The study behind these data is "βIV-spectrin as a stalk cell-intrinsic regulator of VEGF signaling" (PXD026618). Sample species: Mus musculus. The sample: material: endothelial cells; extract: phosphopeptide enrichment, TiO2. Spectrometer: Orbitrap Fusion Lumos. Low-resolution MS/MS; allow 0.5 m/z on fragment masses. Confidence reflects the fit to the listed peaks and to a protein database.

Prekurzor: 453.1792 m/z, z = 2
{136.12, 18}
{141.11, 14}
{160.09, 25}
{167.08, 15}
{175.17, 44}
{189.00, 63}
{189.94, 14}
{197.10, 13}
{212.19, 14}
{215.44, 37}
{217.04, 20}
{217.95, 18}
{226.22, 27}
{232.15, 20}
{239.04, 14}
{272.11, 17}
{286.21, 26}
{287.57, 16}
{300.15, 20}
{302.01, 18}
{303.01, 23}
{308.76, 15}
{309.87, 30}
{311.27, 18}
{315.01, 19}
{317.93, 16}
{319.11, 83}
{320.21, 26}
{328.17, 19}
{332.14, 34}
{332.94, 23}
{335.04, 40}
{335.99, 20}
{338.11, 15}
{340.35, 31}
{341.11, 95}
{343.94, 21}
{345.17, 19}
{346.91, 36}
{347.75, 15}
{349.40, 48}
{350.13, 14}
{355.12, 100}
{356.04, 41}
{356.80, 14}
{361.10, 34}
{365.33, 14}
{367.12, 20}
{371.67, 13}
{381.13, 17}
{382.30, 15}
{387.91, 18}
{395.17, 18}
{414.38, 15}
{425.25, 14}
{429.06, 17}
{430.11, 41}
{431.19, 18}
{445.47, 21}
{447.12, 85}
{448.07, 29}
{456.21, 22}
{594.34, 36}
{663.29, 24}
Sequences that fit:
1. GSS(ph)FQSGR - 90%
2. GS(ph)SFQSGR - 10%
Localization is not certain.
Mods: phosphorylation on S3
Molecular formula: C33H53N12O16P
Theoretical neutral mass: 904.3440 Da
Intensity explained: 20%
Backbone bonds with an ion: 5 of 7
Precursor neutral mass: 904.344 Da
Residues whose order the peaks leave open: G1-S3
Assignments, taking the likeliest candidate: y1 = 175.17 | y2 = 232.15 | y3 = 319.11 | b4-H3PO4 = 361.10 | y4 = 447.12 | y4+i = 448.07 | y5 = 594.34 | y6-H3PO4 = 663.29